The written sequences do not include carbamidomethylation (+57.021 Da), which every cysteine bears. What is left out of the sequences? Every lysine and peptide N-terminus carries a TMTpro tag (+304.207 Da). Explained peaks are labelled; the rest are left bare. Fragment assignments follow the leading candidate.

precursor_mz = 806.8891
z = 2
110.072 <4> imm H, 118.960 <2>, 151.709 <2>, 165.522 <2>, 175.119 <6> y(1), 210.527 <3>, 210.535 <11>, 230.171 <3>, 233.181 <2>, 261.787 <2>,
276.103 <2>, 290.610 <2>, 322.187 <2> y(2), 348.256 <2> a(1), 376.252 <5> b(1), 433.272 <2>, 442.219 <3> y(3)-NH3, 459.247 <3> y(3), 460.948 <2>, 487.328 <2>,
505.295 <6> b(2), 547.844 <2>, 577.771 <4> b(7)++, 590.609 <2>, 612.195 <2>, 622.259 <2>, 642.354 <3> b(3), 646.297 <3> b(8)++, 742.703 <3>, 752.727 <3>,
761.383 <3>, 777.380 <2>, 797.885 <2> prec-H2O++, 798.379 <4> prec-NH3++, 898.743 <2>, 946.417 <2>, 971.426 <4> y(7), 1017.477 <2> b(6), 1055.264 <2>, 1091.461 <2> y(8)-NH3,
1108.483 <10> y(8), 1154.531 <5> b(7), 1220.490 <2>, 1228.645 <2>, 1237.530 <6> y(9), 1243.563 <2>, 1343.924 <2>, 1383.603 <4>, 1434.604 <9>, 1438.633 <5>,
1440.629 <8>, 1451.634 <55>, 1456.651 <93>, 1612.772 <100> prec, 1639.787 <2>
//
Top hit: AEHCSQHHFR
Reliability: very high
Lower-ranked matches: none
Modified residues: only the fixed ones
Formula: C62[13C]7H102N22[15N]2O19S
Cleavages seen: 7 of 9
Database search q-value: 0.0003
Source protein: Nebulette isoform X1 (NEBL, A0A9F2NVJ8)
Protein positions: 846-855
Taxon: Python bivittatus
Observed mass: 1611.764 Da

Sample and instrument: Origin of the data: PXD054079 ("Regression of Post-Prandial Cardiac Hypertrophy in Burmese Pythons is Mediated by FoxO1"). The sample originates from Python bivittatus. Conditions of this sample: material: heart ventricle tissue; mixed: pooled feeding timepoints (TMT multiplex). The sample was digested using trypsin. The peptides were measured on Q Exactive HF-X. Fragments with a clear isotope pattern were recalculated as singly charged ions.